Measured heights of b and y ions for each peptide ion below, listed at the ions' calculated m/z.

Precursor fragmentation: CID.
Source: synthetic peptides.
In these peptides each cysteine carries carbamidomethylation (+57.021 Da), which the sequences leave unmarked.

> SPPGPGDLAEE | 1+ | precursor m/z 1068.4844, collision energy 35
<pre>
#1 [608.267,7] (b7+)
#2 [721.352,7] (b8+)
#3 [730.325,14] (y7+)
#4 [787.347,5] (y8+)
#5 [792.389,11] (b9+)
#6 [884.400,100] (y9+)
#7 [921.431,22] (b10+)
#8 [981.452,12] (y10+)
</pre>

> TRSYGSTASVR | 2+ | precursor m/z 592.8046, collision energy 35
<pre>
#1 [175.119,12] (y1+)
#2 [258.156,12] (b2+)
#3 [274.187,2] (y2+)
#4 [345.188,6] (b3+)
#5 [361.219,6] (y3+)
#6 [432.257,8] (y4+)
#7 [456.215,4] (b9++)
#8 [464.230,4] (y9++)
#9 [505.749,6] (b10++)
#10 [508.251,4] (b4+)
#11 [533.304,14] (y5+)
#12 [542.281,14] (y10++)
#13 [565.273,12] (b5+)
#14 [620.336,12] (y6+)
#15 [652.305,4] (b6+)
#16 [677.358,31] (y7+)
#17 [753.353,8] (b7+)
#18 [824.390,18] (b8+)
#19 [840.421,27] (y8+)
#20 [911.422,22] (b9+)
#21 [927.453,100] (y9+)
#22 [1010.490,39] (b10+)
</pre>

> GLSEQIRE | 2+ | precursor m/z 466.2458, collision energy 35
<pre>
#1 [148.060,7] (y1+)
#2 [171.113,22] (b2+)
#3 [258.145,13] (b3+)
#4 [304.162,49] (y2+)
#5 [381.193,91] (y6++)
#6 [387.187,18] (b4+)
#7 [392.719,20] (b7++)
#8 [417.246,38] (y3+)
#9 [437.735,4] (y7++)
#10 [515.246,16] (b5+)
#11 [545.304,44] (y4+)
#12 [628.330,27] (b6+)
#13 [674.347,24] (y5+)
#14 [761.379,100] (y6+)
#15 [784.431,29] (b7+)
</pre>